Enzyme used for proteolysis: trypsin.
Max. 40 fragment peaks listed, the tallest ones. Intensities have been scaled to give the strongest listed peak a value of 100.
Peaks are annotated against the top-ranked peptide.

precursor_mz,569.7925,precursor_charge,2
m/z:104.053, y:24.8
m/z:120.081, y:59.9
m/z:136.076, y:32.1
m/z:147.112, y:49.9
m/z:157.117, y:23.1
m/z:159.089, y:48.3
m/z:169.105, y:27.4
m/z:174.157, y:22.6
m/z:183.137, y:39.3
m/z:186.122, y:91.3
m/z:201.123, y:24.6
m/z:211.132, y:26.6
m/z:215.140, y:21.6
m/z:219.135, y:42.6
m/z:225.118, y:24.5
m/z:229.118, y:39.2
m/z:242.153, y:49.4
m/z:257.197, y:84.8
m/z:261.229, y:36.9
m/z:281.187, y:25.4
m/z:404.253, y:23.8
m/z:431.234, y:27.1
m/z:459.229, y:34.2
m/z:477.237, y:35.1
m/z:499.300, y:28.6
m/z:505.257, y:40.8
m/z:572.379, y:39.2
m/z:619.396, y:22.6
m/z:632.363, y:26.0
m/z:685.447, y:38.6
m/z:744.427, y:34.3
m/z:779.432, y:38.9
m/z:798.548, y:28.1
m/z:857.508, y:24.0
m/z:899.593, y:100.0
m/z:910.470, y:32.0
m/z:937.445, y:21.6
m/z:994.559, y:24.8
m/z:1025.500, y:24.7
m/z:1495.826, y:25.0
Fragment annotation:
y1: 147.112
y4: 404.253
y6: 632.363
y7: 779.432
y8: 910.470
y9: 1025.500
b2: 229.118
a2: 201.123
imm(M): 104.053
imm(F): 120.081
Top candidate: LDMFEVGISK
Assignment confidence: 99%
Modified residues: none | Error: -3.1 ppm | Share of listed intensity explained: 23% | Bonds covered: 6 of 9 | Residues whose order the peaks leave open: E5-V6, G7-S9